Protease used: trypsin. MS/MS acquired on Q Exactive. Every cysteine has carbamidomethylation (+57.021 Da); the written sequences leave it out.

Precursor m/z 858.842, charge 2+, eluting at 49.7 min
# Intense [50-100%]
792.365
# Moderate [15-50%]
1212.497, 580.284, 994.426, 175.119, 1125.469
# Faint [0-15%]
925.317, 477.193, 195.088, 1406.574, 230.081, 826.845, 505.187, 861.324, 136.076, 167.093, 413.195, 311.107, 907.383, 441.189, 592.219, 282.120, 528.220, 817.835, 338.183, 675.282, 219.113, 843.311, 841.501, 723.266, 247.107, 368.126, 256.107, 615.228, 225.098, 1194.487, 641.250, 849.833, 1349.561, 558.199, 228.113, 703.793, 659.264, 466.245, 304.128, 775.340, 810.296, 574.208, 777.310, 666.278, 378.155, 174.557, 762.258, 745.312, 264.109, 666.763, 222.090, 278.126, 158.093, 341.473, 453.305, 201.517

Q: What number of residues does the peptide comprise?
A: The peptide has 14 residues.

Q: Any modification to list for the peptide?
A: Yes, namely oxidation on M2.

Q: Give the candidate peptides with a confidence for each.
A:
- YM(ox)GHSMSDPDNQYR, secure, 99%

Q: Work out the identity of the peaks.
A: immonium Y = 136.08 | y1-NH3 = 158.09 | internal-GH-CO = 167.09 | y1 = 175.12 | internal-GH = 195.09 | internal-HS = 225.10 | b2-CH4SO = 247.11 | internal-GHS-H2O = 264.11 | internal-GHS = 282.12 | b3-CH4SO = 304.13 | b2 = 311.11 | y2 = 338.18 | b3 = 368.13 | b4-CH4SO = 441.19 | y3 = 466.25 | a4 = 477.19 | b4 = 505.19 | b5-CH4SO = 528.22 | b5-H2O = 574.21 | y4 = 580.28 | b5 = 592.22 | b6-CH4SO = 659.26 | y11-H2O++ = 666.28 | y11-NH3++ = 666.76 | y11++ = 675.28 | y12++ = 703.79 | b6 = 723.27 | y13-CH4SO++ = 745.31 | y6-NH3 = 775.34 | y13++ = 777.31 | y6 = 792.37 | b7 = 810.30 | parent-CH4SO++ = 826.85 | parent-H2O++ = 849.83 | b8-CH4SO = 861.32 | b8 = 925.32 | y8 = 994.43 | y9 = 1125.47 | y10-H2O = 1194.49 | y10 = 1212.50 | y11 = 1349.56 | y12 = 1406.57

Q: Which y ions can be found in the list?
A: y1, y2, y3, y4, y6, y8, y9, y10, y11, y12 and y13.

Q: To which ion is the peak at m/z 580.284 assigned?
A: What appears at m/z 580.284 is y4, namely the last 4 residues (NQYR), charge 1+.

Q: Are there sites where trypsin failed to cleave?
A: None were missed.